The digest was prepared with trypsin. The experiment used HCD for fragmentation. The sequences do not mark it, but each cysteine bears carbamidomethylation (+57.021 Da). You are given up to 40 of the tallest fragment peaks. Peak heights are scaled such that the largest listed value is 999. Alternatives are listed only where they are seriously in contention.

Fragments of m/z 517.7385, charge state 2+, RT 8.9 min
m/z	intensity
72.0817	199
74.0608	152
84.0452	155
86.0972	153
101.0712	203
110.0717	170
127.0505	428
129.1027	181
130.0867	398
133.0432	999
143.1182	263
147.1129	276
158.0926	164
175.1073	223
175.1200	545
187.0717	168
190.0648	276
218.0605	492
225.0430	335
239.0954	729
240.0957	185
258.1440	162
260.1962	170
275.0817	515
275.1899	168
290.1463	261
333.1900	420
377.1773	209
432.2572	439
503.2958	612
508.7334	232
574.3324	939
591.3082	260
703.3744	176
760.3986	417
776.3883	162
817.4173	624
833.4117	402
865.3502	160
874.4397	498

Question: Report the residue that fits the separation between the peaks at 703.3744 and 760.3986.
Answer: A difference of 57.0242 is observed; it matches glycine (G), residue mass 57.0215.

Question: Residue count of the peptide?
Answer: The peptide has 11 residues.

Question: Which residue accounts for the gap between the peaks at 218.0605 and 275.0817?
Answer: The observed gap, 57.0212, agrees with the residue mass of glycine (G), 57.0215.

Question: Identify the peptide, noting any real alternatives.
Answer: CGGGEAAVSAR 0.99

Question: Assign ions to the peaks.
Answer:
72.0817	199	immonium V
74.0608	152	none
84.0452	155	immonium E-H2O
86.0972	153	none
101.0712	203	none
110.0717	170	none
127.0505	428	none
129.1027	181	none
130.0867	398	none
133.0432	999	a_1
143.1182	263	none
147.1129	276	none
158.0926	164	y_1-NH3
175.1073	223	none
175.1200	545	y_1
187.0717	168	internal GE
190.0648	276	a_2
218.0605	492	b_2
225.0430	335	none
239.0954	729	none
240.0957	185	none
258.1440	162	internal AVS
260.1962	170	none
275.0817	515	b_3
275.1899	168	none
290.1463	261	none
333.1900	420	y_3
377.1773	209	none
432.2572	439	y_4
503.2958	612	y_5
508.7334	232	precursor-H2O++
574.3324	939	y_6
591.3082	260	none
703.3744	176	y_7
760.3986	417	y_8
776.3883	162	none
817.4173	624	y_9
833.4117	402	none
865.3502	160	none
874.4397	498	y_10

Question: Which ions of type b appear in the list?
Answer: b2 and b3.